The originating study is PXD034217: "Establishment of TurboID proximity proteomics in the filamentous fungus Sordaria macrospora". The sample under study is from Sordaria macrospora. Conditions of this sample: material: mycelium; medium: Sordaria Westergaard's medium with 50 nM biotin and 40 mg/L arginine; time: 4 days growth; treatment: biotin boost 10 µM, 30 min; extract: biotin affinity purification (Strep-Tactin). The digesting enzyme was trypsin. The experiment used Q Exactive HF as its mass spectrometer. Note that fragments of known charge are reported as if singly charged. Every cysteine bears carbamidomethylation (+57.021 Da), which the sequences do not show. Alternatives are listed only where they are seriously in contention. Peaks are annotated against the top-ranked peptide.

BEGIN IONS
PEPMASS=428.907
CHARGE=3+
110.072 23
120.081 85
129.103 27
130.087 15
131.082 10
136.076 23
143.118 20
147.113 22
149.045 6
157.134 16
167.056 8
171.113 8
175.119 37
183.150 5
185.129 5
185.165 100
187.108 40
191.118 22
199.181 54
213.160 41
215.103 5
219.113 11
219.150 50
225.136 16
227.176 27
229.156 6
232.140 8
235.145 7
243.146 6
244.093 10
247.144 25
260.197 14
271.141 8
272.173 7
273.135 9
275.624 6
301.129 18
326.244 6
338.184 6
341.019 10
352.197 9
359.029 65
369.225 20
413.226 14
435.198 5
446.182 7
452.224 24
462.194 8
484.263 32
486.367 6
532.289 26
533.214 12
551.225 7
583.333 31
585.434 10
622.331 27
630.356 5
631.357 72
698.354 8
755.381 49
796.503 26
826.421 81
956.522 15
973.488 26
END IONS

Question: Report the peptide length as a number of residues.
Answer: 12 residues in total.

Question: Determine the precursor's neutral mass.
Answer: 1283.699 Da, obtained as 3 × (m/z − 1.00728).

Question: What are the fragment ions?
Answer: 175.12 -> y1 +R, 413.23 -> y3 +TH, 484.26 -> y4 +A, 583.33 -> y5 +V, 698.35 -> y6 +D, 755.38 -> y7 +G, 826.42 -> y8 +A, 973.49 -> y9 +F, 213.16 -> b2 +VI, 185.17 -> a2, 244.09 -> internal AGD, 110.07 -> H immonium, 120.08 -> F immonium

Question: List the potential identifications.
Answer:
1. VIVFAGDVATHR, 99%